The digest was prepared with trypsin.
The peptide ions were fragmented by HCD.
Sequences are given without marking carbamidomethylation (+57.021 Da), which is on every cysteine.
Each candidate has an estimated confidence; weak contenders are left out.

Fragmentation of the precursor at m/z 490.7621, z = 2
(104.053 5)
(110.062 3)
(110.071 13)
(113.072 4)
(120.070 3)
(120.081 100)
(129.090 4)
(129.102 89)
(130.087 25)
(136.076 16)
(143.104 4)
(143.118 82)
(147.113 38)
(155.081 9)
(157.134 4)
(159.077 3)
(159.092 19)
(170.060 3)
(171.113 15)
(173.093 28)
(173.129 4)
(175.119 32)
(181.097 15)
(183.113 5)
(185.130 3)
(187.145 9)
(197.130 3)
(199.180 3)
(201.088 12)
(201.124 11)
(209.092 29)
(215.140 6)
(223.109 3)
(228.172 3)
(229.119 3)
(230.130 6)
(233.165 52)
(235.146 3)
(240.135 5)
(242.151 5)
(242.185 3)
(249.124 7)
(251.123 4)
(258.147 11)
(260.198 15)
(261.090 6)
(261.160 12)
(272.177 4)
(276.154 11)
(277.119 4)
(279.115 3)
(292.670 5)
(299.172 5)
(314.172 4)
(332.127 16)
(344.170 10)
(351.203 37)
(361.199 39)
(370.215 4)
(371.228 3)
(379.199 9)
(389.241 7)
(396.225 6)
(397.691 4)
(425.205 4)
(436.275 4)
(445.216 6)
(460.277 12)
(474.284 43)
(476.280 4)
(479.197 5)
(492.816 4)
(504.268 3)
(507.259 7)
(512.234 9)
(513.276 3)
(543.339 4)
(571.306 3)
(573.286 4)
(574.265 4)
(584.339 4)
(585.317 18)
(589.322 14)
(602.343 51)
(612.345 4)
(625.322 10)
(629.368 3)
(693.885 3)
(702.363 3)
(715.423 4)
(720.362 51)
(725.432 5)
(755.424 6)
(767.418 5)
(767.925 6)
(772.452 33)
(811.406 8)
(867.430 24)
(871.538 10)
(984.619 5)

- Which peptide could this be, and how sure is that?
  - LFMEALEK, probability 99%

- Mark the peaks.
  {"imm M": 104.053, "imm F": 120.081, "y1-H2O+": 129.102, "y1-NH3+": 130.087, "y1+": 147.113, "a2+": 233.165, "y2-H2O+": 258.147, "b2+": 261.160, "y2+": 276.154, "internal-EAL": 314.172, "internal-MEA": 332.127, "y3-H2O+": 371.228, "y3+": 389.241, "internal-MEAL": 445.216, "y4+": 460.277, "internal-FMEA": 479.197, "y5-H2O+": 571.306, "b5-H2O+": 574.265, "y5+": 589.322, "y6+": 720.362, "y7+": 867.430}

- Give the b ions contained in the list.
  b2.